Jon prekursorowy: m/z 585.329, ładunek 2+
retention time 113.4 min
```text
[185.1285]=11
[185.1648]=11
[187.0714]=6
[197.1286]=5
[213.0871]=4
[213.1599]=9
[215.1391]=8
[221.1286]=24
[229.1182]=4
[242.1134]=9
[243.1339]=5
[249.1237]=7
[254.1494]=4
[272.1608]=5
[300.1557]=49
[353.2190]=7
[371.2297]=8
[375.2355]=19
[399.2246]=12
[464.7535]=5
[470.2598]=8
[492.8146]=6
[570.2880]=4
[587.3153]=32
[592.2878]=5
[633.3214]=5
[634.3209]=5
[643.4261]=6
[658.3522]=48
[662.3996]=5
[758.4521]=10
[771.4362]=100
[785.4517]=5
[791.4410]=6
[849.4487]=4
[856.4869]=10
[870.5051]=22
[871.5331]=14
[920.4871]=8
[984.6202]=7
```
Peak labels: 185.1285 [int IA] | 185.1648 [int LV-CO] | 187.0714 [b2+] | 213.0871 [int PD] | 213.1599 [int LV] | 229.1182 [int DL] | 272.1608 [a3+] | 300.1557 [b3+] | 371.2297 [a4+] | 375.2355 [y3+] | 399.2246 [b4+] | 570.2880 [y5-NH3+] | 587.3153 [y5+] | 658.3522 [y6+] | 771.4362 [y7+] | 870.5051 [y8+]
Suggested sequence: ADLVIAPDLSR
Certainty: confident
PTMs: none; Monoisotopic mass: 1168.6452 Da; Backbone bonds with an ion: 6 of 10; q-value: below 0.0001; Protein: PNPLA domain-containing protein (CT1885, Q8KBA4); Species: Chlorobaculum tepidum; Precursor neutral mass: 1168.643 Da

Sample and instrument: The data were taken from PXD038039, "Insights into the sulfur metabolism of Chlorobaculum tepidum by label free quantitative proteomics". Organism(s): Chlorobaculum tepidum TLS. Conditions of this sample: material: whole cell lysate; time: 20 hours post incubation. The sample was digested using trypsin. Fragmentation technique: HCD.